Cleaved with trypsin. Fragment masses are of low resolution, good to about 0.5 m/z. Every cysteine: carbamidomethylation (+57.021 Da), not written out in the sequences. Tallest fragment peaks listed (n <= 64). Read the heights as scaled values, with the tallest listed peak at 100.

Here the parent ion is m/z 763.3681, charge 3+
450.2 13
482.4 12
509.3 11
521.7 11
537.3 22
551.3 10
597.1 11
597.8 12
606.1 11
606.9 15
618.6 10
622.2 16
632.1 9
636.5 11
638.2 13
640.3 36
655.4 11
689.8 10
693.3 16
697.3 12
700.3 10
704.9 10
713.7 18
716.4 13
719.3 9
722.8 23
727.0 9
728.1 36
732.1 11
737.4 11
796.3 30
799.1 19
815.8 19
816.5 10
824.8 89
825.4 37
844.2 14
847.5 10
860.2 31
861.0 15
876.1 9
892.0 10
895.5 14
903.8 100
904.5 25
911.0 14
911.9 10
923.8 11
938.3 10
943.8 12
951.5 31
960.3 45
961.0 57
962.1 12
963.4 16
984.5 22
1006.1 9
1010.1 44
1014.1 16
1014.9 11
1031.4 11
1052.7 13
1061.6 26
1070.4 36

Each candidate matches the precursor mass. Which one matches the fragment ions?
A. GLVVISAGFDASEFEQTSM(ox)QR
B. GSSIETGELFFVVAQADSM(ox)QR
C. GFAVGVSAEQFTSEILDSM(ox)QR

A, sequence GLVVISAGFDASEFEQTSM(ox)QR.

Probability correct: 99%
Fragment assignments: y3 at 450.2, b5 at 482.4, y4 at 537.3, y5 at 638.2, b7 at 640.3, b8 or b14++ at 697.3, y12++ at 722.8, y13++ at 796.3, y14++ at 824.8, y15++ at 860.2, y7 at 895.5, y16++ at 903.8, y17++ at 960.3, y18++ at 1010.1